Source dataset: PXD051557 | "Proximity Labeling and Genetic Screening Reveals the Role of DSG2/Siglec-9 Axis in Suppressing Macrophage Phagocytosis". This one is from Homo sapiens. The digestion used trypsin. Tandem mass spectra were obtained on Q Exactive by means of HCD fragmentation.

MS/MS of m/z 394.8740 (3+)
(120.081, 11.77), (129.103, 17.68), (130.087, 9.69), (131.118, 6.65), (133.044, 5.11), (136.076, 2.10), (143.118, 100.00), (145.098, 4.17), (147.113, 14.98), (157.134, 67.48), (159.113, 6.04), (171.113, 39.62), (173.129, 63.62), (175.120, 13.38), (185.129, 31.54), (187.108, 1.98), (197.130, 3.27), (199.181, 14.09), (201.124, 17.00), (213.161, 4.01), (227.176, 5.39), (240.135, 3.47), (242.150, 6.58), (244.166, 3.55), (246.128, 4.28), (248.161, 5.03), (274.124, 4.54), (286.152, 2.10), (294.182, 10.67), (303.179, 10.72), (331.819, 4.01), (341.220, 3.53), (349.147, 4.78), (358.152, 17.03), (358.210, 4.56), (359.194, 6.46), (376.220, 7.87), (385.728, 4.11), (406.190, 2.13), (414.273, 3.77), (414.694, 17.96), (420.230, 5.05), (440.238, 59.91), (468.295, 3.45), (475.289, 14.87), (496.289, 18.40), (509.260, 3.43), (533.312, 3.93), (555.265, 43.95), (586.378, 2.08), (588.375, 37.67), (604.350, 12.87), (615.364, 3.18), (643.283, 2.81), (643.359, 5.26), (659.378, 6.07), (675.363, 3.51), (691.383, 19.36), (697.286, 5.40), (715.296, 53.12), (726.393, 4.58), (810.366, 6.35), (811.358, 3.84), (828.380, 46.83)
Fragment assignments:
mz,ion
175.120,y1 +R
303.179,y2 +Q
440.238,y3 +H
555.265,y4 +N(+0.98)
715.296,y5 +C(+57.02)
358.152,y5²⁺
828.380,y6 +L
414.694,y6²⁺
171.113,b2 +AV
242.150,b3 +A
286.152,y2-NH3
811.358,y6-NH3
143.118,a2
157.134,internal-AI-CO
185.129,internal-AI
199.181,internal-IL-CO
227.176,internal-IL
246.128,internal-LC(+57.02)-CO
274.124,internal-LC(+57.02)
133.044,imm C(cam)
Putative IDs: {"AVAILC(+57.02)N(+0.98)HQR": "99%"}
Mods: carbamidomethylation on C6 and deamidation on N7
Precursor error: +2.2 ppm
Intensity explained: 59%
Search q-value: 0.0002
Protein match: DNA topoisomerase 1 (TOP1, P11387)
Position in protein: 625-634
Organism: Homo sapiens
Residues whose order the peaks leave open: A1-V2